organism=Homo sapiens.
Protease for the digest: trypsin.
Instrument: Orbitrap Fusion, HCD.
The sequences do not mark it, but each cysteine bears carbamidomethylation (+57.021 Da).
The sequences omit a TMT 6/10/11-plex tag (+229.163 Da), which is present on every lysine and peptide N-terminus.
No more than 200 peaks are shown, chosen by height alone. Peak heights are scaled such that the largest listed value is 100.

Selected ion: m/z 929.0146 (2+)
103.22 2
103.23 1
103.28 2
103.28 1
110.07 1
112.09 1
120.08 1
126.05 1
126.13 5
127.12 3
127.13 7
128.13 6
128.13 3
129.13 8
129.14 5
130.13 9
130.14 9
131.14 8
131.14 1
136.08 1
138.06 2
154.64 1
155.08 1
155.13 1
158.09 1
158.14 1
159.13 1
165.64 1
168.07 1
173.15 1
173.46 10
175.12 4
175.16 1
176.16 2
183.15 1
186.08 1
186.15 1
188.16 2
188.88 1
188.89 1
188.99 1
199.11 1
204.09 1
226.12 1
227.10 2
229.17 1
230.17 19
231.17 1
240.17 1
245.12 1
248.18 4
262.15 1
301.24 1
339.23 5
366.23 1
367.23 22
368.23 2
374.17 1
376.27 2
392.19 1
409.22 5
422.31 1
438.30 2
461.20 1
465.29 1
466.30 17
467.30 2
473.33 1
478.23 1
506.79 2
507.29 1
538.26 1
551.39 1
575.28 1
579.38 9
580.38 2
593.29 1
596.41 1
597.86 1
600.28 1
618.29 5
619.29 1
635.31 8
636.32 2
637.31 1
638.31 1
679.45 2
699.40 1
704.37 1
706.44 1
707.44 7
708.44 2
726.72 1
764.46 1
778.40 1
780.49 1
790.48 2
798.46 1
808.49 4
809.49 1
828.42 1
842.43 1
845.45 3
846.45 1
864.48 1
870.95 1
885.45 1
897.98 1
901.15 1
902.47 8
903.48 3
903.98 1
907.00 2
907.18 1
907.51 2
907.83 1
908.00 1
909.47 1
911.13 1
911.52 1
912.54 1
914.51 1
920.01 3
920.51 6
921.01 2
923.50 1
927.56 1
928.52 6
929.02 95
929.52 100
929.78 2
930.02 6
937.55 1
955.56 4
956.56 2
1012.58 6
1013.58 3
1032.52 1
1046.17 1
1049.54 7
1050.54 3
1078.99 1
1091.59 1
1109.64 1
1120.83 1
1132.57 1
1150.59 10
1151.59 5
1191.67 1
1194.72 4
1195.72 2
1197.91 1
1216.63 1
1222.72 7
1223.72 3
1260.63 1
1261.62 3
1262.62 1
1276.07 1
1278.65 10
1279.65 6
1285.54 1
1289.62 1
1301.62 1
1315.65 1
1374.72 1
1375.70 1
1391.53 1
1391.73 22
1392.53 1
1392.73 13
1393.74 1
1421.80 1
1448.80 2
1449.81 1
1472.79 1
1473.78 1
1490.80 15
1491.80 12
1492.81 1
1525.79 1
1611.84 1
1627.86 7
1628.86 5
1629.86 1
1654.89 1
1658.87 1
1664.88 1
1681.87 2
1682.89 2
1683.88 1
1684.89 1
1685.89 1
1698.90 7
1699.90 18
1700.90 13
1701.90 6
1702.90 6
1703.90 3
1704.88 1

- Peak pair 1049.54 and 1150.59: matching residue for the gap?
  Difference 101.05, in line with threonine (T) (residue mass 101.05).

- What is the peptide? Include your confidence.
  - HVLQTFGPIPEFSR (99%)

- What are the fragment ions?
  175.12 y1, 262.15 y2, 409.22 y3, 538.26 y4, 635.31 y5, 845.45 y7, 902.47 y8, 1049.54 y9, 1150.59 y10, 1278.65 y11, 1391.73 y12, 1490.80 y13, 367.23 b1, 466.30 b2, 579.38 b3, 707.44 b4, 808.49 b5, 955.56 b6, 1012.58 b7, 506.79 b7++, 1109.64 b8, 1222.72 b9, 1448.80 b11, 158.09 y1-NH3, 245.12 y2-NH3, 392.19 y3-NH3, 618.29 y5-NH3, 828.42 y7-NH3, 885.45 y8-NH3, 1032.52 y9-NH3, 1132.57 y10-H2O, 1260.63 y11-H2O, 1261.62 y11-NH3, 1374.72 y12-NH3, 1472.79 y13-H2O, 1473.78 y13-NH3, 790.48 b5-H2O, 937.55 b6-H2O, 339.23 a1, 438.30 a2, 551.39 a3, 679.45 a4, 780.49 a5, 927.56 a6, 1194.72 a9, 920.01 precursor-H2O++, 920.51 precursor-NH3++, 929.02 precursor++, 155.08 internal GP, 199.11 internal PE-CO, 227.10 internal PE, 374.17 internal PEF, 461.20 internal PEFS, 110.07 Imm-H, 112.09 Imm-R-NH3, 120.08 Imm-F, 230.17 whole tag, 126.13 tag reporter, 127.12 tag reporter, 127.13 tag reporter, 128.13 tag reporter, 128.13 tag reporter, 129.13 tag reporter, 129.14 tag reporter, 130.13 tag reporter, 130.14 tag reporter, 131.14 tag reporter, 131.14 tag reporter, 231.17 whole tag 13C, 368.23 b1 13C, 467.30 b2 13C, 507.29 b7++ 13C, 580.38 b3 13C, 619.29 y5-NH3 13C, 636.32 y5 13C, 637.31 y5 13C2, 708.44 b4 13C, 809.49 b5 13C, 846.45 y7 13C, 903.48 y8 13C, 921.01 precursor-NH3++ 13C, 929.52 precursor++ 13C, 930.02 precursor++ 13C2, 956.56 b6 13C, 1013.58 b7 13C, 1050.54 y9 13C, 1151.59 y10 13C, 1195.72 a9 13C, 1223.72 b9 13C, 1262.62 y11-NH3 13C, 1279.65 y11 13C, 1392.73 y12 13C, 1393.74 y12 13C2, 1449.81 b11 13C, 1491.80 y13 13C, 1492.81 y13 13C2

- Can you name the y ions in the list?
  y1, y2, y3, y4, y5, y7, y8, y9, y10, y11, y12 and y13.

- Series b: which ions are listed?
  b1, b2, b3, b4, b5, b6, b7, b8, b9 and b11.

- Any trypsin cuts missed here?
  The peptide contains none.